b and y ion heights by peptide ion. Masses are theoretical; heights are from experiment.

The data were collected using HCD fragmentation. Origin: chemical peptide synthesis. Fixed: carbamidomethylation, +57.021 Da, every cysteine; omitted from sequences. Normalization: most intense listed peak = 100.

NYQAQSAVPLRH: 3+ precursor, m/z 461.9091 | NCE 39
Mz:156.077, abundance:63, id:y1
Mz:261.661, abundance:23, id:y4++
Mz:278.114, abundance:9, id:b2
Mz:312.178, abundance:8, id:y2
Mz:406.172, abundance:18, id:b3
Mz:425.262, abundance:14, id:y3
Mz:477.209, abundance:8, id:b4
Mz:522.315, abundance:100, id:y4
Mz:621.383, abundance:11, id:y5
Mz:692.420, abundance:6, id:y6
Mz:779.452, abundance:11, id:y7
Mz:907.511, abundance:3, id:y8
Mz:978.548, abundance:1, id:y9

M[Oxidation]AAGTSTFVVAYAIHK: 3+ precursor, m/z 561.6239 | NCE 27
Mz:147.113, abundance:10, id:y1
Mz:219.080, abundance:46, id:b2
Mz:284.172, abundance:28, id:y2
Mz:290.117, abundance:19, id:b3
Mz:316.182, abundance:4, id:y5++
Mz:347.138, abundance:2, id:b4
Mz:351.700, abundance:10, id:y6++
Mz:397.256, abundance:10, id:y3
Mz:401.235, abundance:27, id:y7++
Mz:448.186, abundance:4, id:b5
Mz:450.769, abundance:10, id:y8++
Mz:468.293, abundance:20, id:y4
Mz:524.303, abundance:8, id:y9++
Mz:535.218, abundance:2, id:b6
Mz:574.827, abundance:6, id:y10++
Mz:618.343, abundance:10, id:y11++
Mz:631.356, abundance:60, id:y5
Mz:636.266, abundance:15, id:b7
Mz:668.867, abundance:6, id:y12++
Mz:697.377, abundance:33, id:y13++
Mz:702.393, abundance:100, id:y6
Mz:732.896, abundance:35, id:y14++
Mz:768.414, abundance:11, id:y15++
Mz:783.334, abundance:26, id:b8
Mz:801.462, abundance:100, id:y7
Mz:882.403, abundance:14, id:b9
Mz:900.530, abundance:33, id:y8
Mz:981.471, abundance:1, id:b10
Mz:1047.599, abundance:11, id:y9
Mz:1052.508, abundance:1, id:b11
Mz:1148.646, abundance:4, id:y10
Mz:1235.678, abundance:2, id:y11

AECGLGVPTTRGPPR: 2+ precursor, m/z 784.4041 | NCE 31
Mz:175.119, abundance:12, id:y1
Mz:201.087, abundance:8, id:b2
Mz:272.172, abundance:2, id:y2
Mz:361.118, abundance:8, id:b3
Mz:369.224, abundance:11, id:y3
Mz:418.139, abundance:13, id:b4
Mz:426.246, abundance:22, id:y4
Mz:441.251, abundance:18, id:y8++
Mz:490.785, abundance:3, id:y9++
Mz:519.296, abundance:7, id:y10++
Mz:531.223, abundance:8, id:b5
Mz:575.838, abundance:2, id:y11++
Mz:588.245, abundance:18, id:b6
Mz:604.349, abundance:10, id:y12++
Mz:683.395, abundance:2, id:y6
Mz:684.364, abundance:100, id:y13++
Mz:687.313, abundance:18, id:b7
Mz:748.886, abundance:3, id:y14++
Mz:881.495, abundance:25, id:y8
Mz:1037.585, abundance:5, id:y10
Mz:1199.584, abundance:8, id:b12

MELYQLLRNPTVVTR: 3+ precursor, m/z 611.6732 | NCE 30
Mz:175.119, abundance:4, id:y1
Mz:261.090, abundance:50, id:b2
Mz:336.706, abundance:5, id:y6++
Mz:374.174, abundance:15, id:b3
Mz:375.235, abundance:3, id:y3
Mz:471.778, abundance:10, id:y8++
Mz:474.303, abundance:5, id:y4
Mz:524.286, abundance:2, id:b8++
Mz:528.320, abundance:15, id:y9++
Mz:537.238, abundance:1, id:b4
Mz:575.351, abundance:3, id:y5
Mz:584.862, abundance:19, id:y10++
Mz:648.891, abundance:41, id:y11++
Mz:672.404, abundance:7, id:y6
Mz:730.423, abundance:69, id:y12++
Mz:786.447, abundance:5, id:y7
Mz:786.965, abundance:100, id:y13++
Mz:851.486, abundance:41, id:y14++
Mz:1161.609, abundance:2, id:b9

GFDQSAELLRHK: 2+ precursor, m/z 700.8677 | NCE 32
Mz:147.113, abundance:15, id:y1
Mz:205.097, abundance:40, id:b2
Mz:284.172, abundance:19, id:y2
Mz:320.124, abundance:29, id:b3
Mz:433.764, abundance:2, id:y7++
Mz:440.273, abundance:29, id:y3
Mz:448.183, abundance:5, id:b4
Mz:477.280, abundance:6, id:y8++
Mz:535.215, abundance:7, id:b5
Mz:541.309, abundance:19, id:y9++
Mz:553.357, abundance:31, id:y4
Mz:598.823, abundance:31, id:y10++
Mz:606.252, abundance:2, id:b6
Mz:627.815, abundance:6, id:b11++
Mz:666.441, abundance:39, id:y5
Mz:672.357, abundance:5, id:y11++
Mz:735.294, abundance:5, id:b7
Mz:795.484, abundance:47, id:y6
Mz:848.378, abundance:2, id:b8
Mz:866.521, abundance:69, id:y7
Mz:953.553, abundance:100, id:y8
Mz:1081.611, abundance:23, id:y9
Mz:1117.564, abundance:26, id:b10
Mz:1196.638, abundance:23, id:y10
Mz:1254.623, abundance:9, id:b11

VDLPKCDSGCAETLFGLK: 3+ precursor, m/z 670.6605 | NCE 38
Mz:147.113, abundance:59, id:y1
Mz:159.113, abundance:4, id:y3++
Mz:215.103, abundance:100, id:b2
Mz:260.197, abundance:27, id:y2
Mz:317.218, abundance:82, id:y3
Mz:328.187, abundance:14, id:b3
Mz:464.287, abundance:99, id:y4
Mz:577.371, abundance:38, id:y5
Mz:678.419, abundance:64, id:y6
Mz:729.324, abundance:4, id:y13++
Mz:793.371, abundance:12, id:y14++
Mz:807.461, abundance:46, id:y7
Mz:828.392, abundance:5, id:b7
Mz:841.897, abundance:22, id:y15++
Mz:878.498, abundance:61, id:y8
Mz:898.440, abundance:5, id:y16++
Mz:972.445, abundance:10, id:b9
Mz:1038.529, abundance:14, id:y9
Mz:1095.550, abundance:14, id:y10
Mz:1182.582, abundance:13, id:y11
Mz:1297.609, abundance:4, id:y12
Mz:1457.640, abundance:18, id:y13

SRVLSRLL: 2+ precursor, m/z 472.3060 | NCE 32
Mz:132.102, abundance:20, id:y1
Mz:244.140, abundance:22, id:b2
Mz:245.186, abundance:15, id:y2
Mz:343.209, abundance:10, id:b3
Mz:350.217, abundance:69, id:b6++
Mz:406.759, abundance:18, id:b7++
Mz:428.790, abundance:8, id:y7++
Mz:456.293, abundance:33, id:b4
Mz:488.319, abundance:45, id:y4
Mz:543.325, abundance:15, id:b5
Mz:601.403, abundance:66, id:y5
Mz:700.472, abundance:100, id:y6

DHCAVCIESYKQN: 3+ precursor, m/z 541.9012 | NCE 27
Mz:133.061, abundance:23, id:y1
Mz:195.111, abundance:2, id:y3++
Mz:253.093, abundance:12, id:b2
Mz:261.119, abundance:11, id:y2
Mz:276.642, abundance:1, id:y4++
Mz:292.118, abundance:13, id:b5++
Mz:320.158, abundance:6, id:y5++
Mz:372.134, abundance:44, id:b6++
Mz:384.680, abundance:2, id:y6++
Mz:389.214, abundance:27, id:y3
Mz:413.124, abundance:9, id:b3
Mz:428.676, abundance:10, id:b7++
Mz:441.222, abundance:4, id:y7++
Mz:484.161, abundance:38, id:b4
Mz:493.197, abundance:6, id:b8++
Mz:521.237, abundance:6, id:y8++
Mz:536.713, abundance:2, id:b9++
Mz:552.278, abundance:25, id:y4
Mz:583.229, abundance:96, id:b5
Mz:639.310, abundance:88, id:y5
Mz:743.260, abundance:100, id:b6
Mz:746.321, abundance:7, id:b12++
Mz:768.352, abundance:61, id:y6
Mz:856.344, abundance:22, id:b7
Mz:881.436, abundance:17, id:y7
Mz:985.387, abundance:3, id:b8
Mz:1041.467, abundance:3, id:y8

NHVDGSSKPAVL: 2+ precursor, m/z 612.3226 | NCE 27
Mz:132.102, abundance:2, id:y1
Mz:231.170, abundance:8, id:y2
Mz:252.109, abundance:100, id:b2
Mz:351.178, abundance:53, id:b3
Mz:399.260, abundance:34, id:y4
Mz:461.723, abundance:4, id:b9++
Mz:466.204, abundance:15, id:b4
Mz:497.241, abundance:15, id:b10++
Mz:523.226, abundance:4, id:b5
Mz:527.355, abundance:4, id:y5
Mz:546.775, abundance:76, id:b11++
Mz:555.301, abundance:25, id:y11++
Mz:610.258, abundance:8, id:b6
Mz:614.387, abundance:5, id:y6
Mz:697.290, abundance:8, id:b7
Mz:701.419, abundance:3, id:y7
Mz:758.441, abundance:18, id:y8
Mz:825.385, abundance:26, id:b8
Mz:873.468, abundance:61, id:y9
Mz:972.536, abundance:57, id:y10
Mz:993.475, abundance:4, id:b10
Mz:1092.543, abundance:2, id:b11

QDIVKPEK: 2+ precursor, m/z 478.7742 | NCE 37
Mz:147.113, abundance:29, id:y1
Mz:244.093, abundance:13, id:b2
Mz:276.155, abundance:10, id:y2
Mz:357.177, abundance:4, id:b3
Mz:373.208, abundance:100, id:y3
Mz:405.721, abundance:4, id:b7++
Mz:501.303, abundance:29, id:y4
Mz:600.372, abundance:20, id:y5
Mz:713.456, abundance:4, id:y6
Mz:828.483, abundance:4, id:y7